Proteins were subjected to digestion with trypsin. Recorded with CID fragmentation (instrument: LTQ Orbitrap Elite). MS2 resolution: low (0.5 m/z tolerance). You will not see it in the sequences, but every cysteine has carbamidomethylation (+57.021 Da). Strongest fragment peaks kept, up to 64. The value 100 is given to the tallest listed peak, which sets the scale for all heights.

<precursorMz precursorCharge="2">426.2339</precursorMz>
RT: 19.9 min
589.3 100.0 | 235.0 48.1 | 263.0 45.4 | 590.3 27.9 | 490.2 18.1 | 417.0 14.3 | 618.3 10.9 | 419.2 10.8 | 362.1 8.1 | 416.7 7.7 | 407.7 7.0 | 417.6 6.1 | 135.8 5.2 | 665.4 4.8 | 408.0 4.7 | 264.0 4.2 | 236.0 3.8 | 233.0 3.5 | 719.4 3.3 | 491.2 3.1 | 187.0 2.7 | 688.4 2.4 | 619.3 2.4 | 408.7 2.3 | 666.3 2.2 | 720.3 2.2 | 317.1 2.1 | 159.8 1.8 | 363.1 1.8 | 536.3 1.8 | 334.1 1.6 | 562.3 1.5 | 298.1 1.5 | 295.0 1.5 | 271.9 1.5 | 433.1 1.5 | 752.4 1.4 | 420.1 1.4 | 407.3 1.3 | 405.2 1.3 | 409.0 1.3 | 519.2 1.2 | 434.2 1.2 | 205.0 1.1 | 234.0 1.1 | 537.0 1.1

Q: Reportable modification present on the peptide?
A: No, there is none to report.

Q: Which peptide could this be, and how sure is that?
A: YVVAGAGSK, firm, 99%

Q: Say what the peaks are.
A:
mz,ion
235.0,a2
263.0,b2
362.1,b3 or y4
417.0,parent-H2O²⁺
419.2,y5
420.1,y5+i
490.2,y6 or b5
589.3,y7
590.3,y7+i
618.3,b7
619.3,b7+i
688.4,y8

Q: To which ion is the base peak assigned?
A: m/z 589.3 is identified as y7, representing the last 7 residues (VAGAGSK), charge 1+.

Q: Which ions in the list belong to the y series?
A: y5, y7 and y8.

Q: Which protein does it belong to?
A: Substrate-binding domain-containing protein (A4A59_019955, A0ACD5F291, Rhizobium leguminosarum), residues 240 to 248 (shared; other genes: 12).

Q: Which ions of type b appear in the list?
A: b2 and b7.